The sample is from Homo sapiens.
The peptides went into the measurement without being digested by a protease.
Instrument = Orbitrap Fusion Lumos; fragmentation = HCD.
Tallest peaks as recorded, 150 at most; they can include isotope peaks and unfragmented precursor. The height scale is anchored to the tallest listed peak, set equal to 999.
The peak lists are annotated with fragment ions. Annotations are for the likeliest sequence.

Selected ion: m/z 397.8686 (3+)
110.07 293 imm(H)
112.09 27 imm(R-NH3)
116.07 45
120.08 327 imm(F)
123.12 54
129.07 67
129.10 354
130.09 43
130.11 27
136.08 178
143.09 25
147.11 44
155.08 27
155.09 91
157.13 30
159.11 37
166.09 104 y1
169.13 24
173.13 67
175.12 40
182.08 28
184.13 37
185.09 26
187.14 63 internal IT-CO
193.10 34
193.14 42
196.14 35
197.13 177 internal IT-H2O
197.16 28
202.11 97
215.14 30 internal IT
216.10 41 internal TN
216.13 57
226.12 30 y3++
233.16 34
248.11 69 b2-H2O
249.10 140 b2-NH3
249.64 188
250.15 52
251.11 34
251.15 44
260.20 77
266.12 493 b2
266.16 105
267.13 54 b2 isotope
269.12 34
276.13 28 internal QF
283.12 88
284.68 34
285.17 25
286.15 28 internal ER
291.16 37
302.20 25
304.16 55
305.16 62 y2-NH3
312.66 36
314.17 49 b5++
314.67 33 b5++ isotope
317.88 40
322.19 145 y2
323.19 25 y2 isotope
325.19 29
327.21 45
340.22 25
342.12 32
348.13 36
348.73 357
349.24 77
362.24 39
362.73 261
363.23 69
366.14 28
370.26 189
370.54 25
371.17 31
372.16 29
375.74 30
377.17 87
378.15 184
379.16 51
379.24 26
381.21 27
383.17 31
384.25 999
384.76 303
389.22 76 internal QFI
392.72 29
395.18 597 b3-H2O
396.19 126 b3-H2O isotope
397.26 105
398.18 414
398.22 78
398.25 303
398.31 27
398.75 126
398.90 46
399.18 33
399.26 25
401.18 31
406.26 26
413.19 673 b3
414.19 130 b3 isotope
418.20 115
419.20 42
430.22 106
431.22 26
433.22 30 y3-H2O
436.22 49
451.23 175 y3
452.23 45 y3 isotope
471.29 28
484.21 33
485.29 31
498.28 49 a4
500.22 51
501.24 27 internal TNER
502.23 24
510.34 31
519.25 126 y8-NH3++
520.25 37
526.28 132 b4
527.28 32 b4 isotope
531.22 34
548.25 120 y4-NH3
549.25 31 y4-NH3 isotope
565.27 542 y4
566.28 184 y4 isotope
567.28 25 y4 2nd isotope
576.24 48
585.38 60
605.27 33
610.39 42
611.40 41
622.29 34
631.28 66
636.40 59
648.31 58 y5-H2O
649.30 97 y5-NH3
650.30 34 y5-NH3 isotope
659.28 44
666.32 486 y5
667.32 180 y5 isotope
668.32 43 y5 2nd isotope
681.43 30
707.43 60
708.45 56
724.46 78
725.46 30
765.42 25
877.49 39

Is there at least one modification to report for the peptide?
No, nothing to report.

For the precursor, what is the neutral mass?
First m/z − 1.00728, then × 3: 1190.584 Da.

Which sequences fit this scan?
HQFITNERF 99%

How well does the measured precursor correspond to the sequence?
The error is +0.6 ppm relative to the theoretical m/z of 397.8684.

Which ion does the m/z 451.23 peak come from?
m/z: 451.23 | Ion: y3 | Description: the last 3 residues (ERF), charge 1+